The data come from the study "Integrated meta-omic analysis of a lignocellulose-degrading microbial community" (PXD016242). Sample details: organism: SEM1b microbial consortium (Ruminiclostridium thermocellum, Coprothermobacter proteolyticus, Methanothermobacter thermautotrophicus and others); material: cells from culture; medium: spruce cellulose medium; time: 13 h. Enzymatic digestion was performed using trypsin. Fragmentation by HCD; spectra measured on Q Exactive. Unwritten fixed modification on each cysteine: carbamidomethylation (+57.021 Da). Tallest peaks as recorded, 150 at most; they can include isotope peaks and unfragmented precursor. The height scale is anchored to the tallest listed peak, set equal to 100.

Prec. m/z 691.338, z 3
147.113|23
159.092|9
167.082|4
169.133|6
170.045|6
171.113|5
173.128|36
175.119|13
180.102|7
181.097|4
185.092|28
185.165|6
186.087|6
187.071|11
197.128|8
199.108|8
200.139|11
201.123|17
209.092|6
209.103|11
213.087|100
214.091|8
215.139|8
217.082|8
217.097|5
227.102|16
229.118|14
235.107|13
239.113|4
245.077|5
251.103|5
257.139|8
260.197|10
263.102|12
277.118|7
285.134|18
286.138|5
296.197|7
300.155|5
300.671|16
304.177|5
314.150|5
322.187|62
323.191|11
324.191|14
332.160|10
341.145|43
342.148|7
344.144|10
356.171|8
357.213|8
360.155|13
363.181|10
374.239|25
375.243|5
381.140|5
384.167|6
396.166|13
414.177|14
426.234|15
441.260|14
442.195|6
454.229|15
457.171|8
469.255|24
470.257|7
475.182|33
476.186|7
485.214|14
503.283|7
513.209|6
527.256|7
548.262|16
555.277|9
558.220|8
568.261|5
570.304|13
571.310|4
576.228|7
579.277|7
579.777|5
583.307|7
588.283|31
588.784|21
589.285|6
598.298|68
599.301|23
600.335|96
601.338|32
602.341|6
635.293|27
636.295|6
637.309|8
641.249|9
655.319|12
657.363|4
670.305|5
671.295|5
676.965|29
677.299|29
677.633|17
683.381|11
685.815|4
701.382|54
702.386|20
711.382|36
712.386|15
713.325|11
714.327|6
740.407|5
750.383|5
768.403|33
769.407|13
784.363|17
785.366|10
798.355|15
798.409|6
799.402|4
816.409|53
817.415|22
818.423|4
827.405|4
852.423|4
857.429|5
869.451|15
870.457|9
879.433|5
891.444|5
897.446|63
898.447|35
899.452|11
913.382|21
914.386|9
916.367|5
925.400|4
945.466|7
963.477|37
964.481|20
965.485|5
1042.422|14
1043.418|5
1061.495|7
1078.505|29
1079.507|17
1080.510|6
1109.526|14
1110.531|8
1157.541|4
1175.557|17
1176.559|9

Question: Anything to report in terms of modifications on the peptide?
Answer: None to report.

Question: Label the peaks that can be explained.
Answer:
internal PD	213.087
y5	600.335
b5	598.298
b8	897.446
b3	322.187
y6	701.382
y7	816.409
internal PEN	341.145
y8	963.477
b6	711.382
b8 isotope	898.447
b7	768.403
internal PDFD	475.182
y5 isotope	601.338
y10^2+	588.283
y9	1078.505
internal PD-CO	185.092
y3	374.239
b4	469.255
b5 isotope	599.301
y1	147.113
y7 isotope	817.415
y10^2+ isotope	588.784
y6 isotope	702.386
y8 isotope	964.481
internal HF	285.134
y9 isotope	1079.507
y10	1175.557
y5^2+	300.671
internal EP	227.102
internal PENI	454.229
a8	869.451
b6 isotope	712.386
internal AHFE	485.214
a4	441.260
internal HFE	414.177
b10	1109.526
internal PDF	360.155
b7 isotope	769.407
internal DF-CO	235.107
internal HFE-H2O	396.166
a5	570.304
internal DF	263.102
internal AH	209.103
internal GE	187.071
b3 isotope	323.191
b8 2nd isotope	899.452
y2	260.197
y10 isotope	1176.559
a8 isotope	870.457
b10 isotope	1110.531
internal PD isotope	214.091
y3-NH3	357.213
internal TP	199.108
internal DT	217.082
internal HF-CO	257.139
internal AHF	356.171
b4 isotope	470.257
y10-H2O^2+	579.277
y4	503.283
internal PDFDT	576.228
internal PEN isotope	342.148
internal PDFD isotope	476.186
y5-NH3	583.307
y8-H2O	945.466
internal FE	277.118
internal TPEN	442.195
y5 2nd isotope	602.341
internal EP-H2O	209.092
y10^2+ 2nd isotope	589.285
y9 2nd isotope	1080.510
internal HF isotope	286.138
y8 2nd isotope	965.485
b3-H2O	304.177
b8-H2O	879.433
a7	740.407
internal EIG	300.155
y10-H2O^2+ isotope	579.777
internal IG	171.113
y3 isotope	375.243
internal TP-H2O	181.097
y7 2nd isotope	818.423
y10-H2O	1157.541
a5 isotope	571.310

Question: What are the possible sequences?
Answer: IAHFEIGEPDFDTPENIK (confidence 0.99)